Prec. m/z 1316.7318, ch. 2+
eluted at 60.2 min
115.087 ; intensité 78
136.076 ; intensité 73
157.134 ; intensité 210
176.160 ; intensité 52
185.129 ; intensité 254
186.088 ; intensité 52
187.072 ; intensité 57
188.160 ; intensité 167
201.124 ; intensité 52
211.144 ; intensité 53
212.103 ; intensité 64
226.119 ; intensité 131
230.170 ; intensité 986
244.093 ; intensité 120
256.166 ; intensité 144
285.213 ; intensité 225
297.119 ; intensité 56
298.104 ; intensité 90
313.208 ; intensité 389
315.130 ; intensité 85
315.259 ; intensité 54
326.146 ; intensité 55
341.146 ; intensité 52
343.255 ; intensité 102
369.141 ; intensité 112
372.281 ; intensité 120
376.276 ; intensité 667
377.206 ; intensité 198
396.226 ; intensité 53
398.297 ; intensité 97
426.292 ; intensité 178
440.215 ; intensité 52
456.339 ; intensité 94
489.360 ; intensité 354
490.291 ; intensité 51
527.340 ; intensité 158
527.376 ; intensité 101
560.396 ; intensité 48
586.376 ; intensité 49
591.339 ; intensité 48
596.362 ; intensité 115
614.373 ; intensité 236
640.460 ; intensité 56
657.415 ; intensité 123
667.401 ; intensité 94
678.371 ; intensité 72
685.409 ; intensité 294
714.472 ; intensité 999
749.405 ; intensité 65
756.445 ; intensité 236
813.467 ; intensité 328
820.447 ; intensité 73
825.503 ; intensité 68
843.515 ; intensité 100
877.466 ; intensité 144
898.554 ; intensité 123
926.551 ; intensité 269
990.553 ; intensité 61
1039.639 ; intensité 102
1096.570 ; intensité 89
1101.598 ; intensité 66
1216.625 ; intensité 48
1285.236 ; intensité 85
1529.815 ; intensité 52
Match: [+229.1629]-M[+15.9949]ITSAAGIISLLDEEEPQLK[+229.1629] [0.99]
Mods: a TMT 6/10/11-plex tag on the N-terminus, oxidation on M1 and a TMT 6/10/11-plex tag on K20
Calculated monoisotopic mass: 2631.4447 Da
Explained intensity: 59%
Protein match: 26S proteasome non-ATPase regulatory subunit 1 (Psmd1, Q3TXS7)
Residues: 1-20
Precursor neutral mass: 2631.449 Da
Stretches of unproven order: S10-L12, P17-Q18
Matched peaks: 376.28: y1 | 489.36: y2 | 714.47: y4 | 843.52: y5 | 1101.60: y7 | 1216.63: y8 | 1529.82: y11 | 377.21: b1 | 490.29: b2 | 591.34: b3 | 678.37: b4 | 749.41: b5 | 820.45: b6 | 877.47: b7 | 990.55: b8 | 825.50: y5-H2O | 426.29: b2-CH4SO | 527.34: b3-CH4SO | 614.37: b4-CH4SO | 685.41: b5-CH4SO | 756.45: b6-CH4SO | 813.47: b7-CH4SO | 926.55: b8-CH4SO | 1039.64: b9-CH4SO | 230.17: cleaved tag

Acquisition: The sample comes from Mus musculus. Sample conditions: strain: C57BL/6 background; material: tibialis anterior muscle; health: mixed: healthy and Duchenne muscular dystrophy models; time: 16 weeks of age; multiplexed genotypes: wild type, mdx, mdx52 (3 mice each); fraction: IEF fraction 26. Proteins were proteolysed with trypsin. Fragment spectra were generated by HCD and measured on Q Exactive.